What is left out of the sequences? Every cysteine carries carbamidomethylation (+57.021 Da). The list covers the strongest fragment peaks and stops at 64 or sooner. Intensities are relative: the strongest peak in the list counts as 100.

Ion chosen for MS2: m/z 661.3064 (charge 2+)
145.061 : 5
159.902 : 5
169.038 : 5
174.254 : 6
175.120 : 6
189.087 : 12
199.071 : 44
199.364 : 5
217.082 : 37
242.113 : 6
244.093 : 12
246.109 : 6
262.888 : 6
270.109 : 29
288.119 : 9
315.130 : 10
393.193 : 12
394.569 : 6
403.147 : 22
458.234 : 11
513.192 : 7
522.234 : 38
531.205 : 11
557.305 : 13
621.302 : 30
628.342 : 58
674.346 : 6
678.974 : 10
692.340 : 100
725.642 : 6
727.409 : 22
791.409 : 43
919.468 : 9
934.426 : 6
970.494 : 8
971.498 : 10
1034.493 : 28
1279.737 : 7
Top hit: N(+0.98)TADQVAVEAM(+15.99)R
P(correct): 0.99
Alternatives: none close
PTMs: deamidation on N1 and oxidation on M11 | Formula: C52H88N16O22S | Explained intensity: 87% | Backbone bonds with an ion: 9 of 11 | Species: Synechocystis sp. | Precursor neutral mass: 1320.598 Da | Order not fixed by the main ion series: N1-T2, A10-M11
Identified fragments: 175.120 is y1, 189.087 is a2, 199.071 is b2-H2O, 217.082 is b2, 244.093 is int(DQ), 270.109 is b3-H2O, 288.119 is b3, 315.130 is int(ADQ), 393.193 is y3, 403.147 is b4, 458.234 is y4-CH4SO, 513.192 is b5-H2O, 522.234 is y4, 531.205 is b5, 557.305 is y5-CH4SO, 621.302 is y5, 628.342 is y6-CH4SO, 692.340 is y6, 727.409 is y7-CH4SO, 791.409 is y7, 919.468 is y8, 970.494 is y9-CH4SO, 971.498 is y9-CH4SO 13C, 1034.493 is y9

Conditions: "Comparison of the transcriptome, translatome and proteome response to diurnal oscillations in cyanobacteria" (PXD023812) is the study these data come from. Sample organism: Synechocystis sp. PCC 6803 substr. GT-I. Experimental condition: strain: PCC 6803 substrain GT-I; material: cells; medium: BG-11; setting: turbidostat photobioreactor, artificial day-night light regime, 7% CO2. Peptides were produced with trypsin as the protease. Spectra were acquired by HCD fragmentation; the instrument was Q Exactive HF.